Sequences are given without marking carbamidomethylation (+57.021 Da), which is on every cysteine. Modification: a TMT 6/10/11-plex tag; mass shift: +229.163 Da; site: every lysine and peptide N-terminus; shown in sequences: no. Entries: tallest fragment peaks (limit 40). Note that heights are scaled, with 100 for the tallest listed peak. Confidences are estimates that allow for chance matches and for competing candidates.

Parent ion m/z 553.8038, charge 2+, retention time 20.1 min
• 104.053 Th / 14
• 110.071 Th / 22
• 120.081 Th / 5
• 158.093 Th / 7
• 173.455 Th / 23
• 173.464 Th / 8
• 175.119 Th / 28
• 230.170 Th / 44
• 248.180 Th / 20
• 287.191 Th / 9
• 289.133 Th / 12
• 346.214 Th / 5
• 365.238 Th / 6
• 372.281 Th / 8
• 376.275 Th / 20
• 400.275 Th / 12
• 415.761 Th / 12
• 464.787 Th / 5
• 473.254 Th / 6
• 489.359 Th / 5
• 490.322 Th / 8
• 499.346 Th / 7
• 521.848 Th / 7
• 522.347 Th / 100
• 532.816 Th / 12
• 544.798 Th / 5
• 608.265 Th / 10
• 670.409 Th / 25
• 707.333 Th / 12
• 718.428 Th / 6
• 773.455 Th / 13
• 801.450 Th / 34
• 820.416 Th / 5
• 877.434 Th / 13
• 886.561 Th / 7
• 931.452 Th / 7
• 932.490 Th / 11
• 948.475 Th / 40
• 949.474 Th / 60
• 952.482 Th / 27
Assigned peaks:
  175.119 y1 +R
  608.265 y6
  707.333 y7 +V
  820.416 y8 +I
  287.191 b1 +G
  400.275 b2 +I
  499.346 b3 +V
  670.409 b6 +GGG
  801.450 b7 +M
  932.490 b8 +M
  158.093 y1-NH3
  289.133 y2-NH3
  372.281 a2
  773.455 a7
  544.798 p-H2O^2+
  104.053 immonium M
  230.170 intact tag
ID: GIVGGGMMR
Conf.: 0.99
Modifications: only the fixed ones
Theoretical neutral mass: 1105.5939 Da
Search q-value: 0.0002
From protein: Ras GTPase-activating protein-binding protein 2 (G3BP2, Q9UN86)
Position in protein: 439-447
Neutral mass: 1105.593 Da
Residues the ladder does not order: none

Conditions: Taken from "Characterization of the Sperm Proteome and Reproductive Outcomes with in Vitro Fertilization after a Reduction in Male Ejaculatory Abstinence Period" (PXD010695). Species: Homo sapiens. The sample: material: sperm from semen; clinical group: normal. Proteolysis was carried out with trypsin. Acquired on Orbitrap Fusion with HCD.